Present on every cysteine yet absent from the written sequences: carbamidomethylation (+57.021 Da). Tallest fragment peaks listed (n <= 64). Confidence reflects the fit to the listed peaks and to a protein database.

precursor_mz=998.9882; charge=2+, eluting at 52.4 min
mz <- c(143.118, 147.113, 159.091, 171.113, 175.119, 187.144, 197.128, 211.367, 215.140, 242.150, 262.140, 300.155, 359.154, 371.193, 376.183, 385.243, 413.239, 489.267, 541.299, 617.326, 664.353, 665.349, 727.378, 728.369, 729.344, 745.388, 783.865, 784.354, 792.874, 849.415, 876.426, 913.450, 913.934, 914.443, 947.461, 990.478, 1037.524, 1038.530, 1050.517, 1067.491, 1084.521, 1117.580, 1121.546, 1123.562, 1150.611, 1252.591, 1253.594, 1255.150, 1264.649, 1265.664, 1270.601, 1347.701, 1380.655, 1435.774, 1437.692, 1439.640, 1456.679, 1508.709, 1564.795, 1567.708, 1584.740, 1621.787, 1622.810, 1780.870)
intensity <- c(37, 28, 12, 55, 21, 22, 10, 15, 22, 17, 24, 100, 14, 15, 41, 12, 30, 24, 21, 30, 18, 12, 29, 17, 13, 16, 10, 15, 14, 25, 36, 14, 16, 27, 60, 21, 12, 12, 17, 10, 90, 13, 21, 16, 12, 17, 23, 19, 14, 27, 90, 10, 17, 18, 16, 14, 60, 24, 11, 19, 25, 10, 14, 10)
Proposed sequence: AVEIQWWHAMQGALNDK
Estimated probability: 99%
Alternative assignments: none
Modifications: none | Elemental formula: C90H133N25O25S | Calculated monoisotopic mass: 1995.9625 Da | Explained intensity: 76% | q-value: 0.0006 | Neutral mass: 1995.962 Da | Peptide ends: one end was not made by the enzyme | Residues whose order the peaks leave open: A1-V2, G12-A13
Peak assignments:
| m/z | ion |
|---|---|
| 300.155 | b3 |
| 1084.521 | y10 |
| 1270.601 | y11 |
| 947.461 | y9 |
| 1456.679 | y12 |
| 171.113 | b2 |
| 376.183 | y3 |
| 143.118 | a2 |
| 876.426 | y8 |
| 617.326 | y6 |
| 413.239 | b4 |
| 727.378 | b6 |
| 147.113 | y1 |
| 914.443 | y15++ iso1 |
| 1584.740 | y13 |
| 849.415 | y14++ |
| 1508.709 | b13 |
| 489.267 | y4 |
| 262.140 | y2 |
| 1253.594 | b10 iso1 |
| 541.299 | b5 |
| 1121.546 | b9 |
| 990.478 | p-NH3++ |
| 1567.708 | y13-NH3 |
| 242.150 | internal IQ |
| 1252.591 | b10 |
| 1050.517 | b8 |
| 1380.655 | b11 |
| 745.388 | y7 |
| 913.934 | y15++ |
| 784.354 | y13-NH3++ |
| 371.193 | internal EIQ |
| 792.874 | y13++ |
| 359.154 | y3-NH3 |
| 913.450 | b7 |
| 385.243 | a4 |
| 159.091 | imm. W |
| 1067.491 | y10-NH3 |
| 1621.787 | b14 |
| 783.865 | y13-H2O++ |

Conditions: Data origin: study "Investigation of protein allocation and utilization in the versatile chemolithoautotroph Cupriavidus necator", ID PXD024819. organism=Cupriavidus necator H16. Bead-beating lysis in urea/TEAB, DTT reduction, chloroacetamide alkylation, Lys-C and trypsin digestion, SPE cleanup; nanoLC C18 (50 cm) 90 min gradient on Q Exactive HF, data-dependent top-8 acquisition, label-free. The sample: strain: H16 (DSM 428); genome: GCA_000009285.2; material: whole cells; setting: chemostat steady state; medium: minimal medium, ammonium limitation (fructose carbon source); dilution rate: 0.20 per hour. The peptides come from proteins digested with trypsin. Instrument: Q Exactive HF, HCD.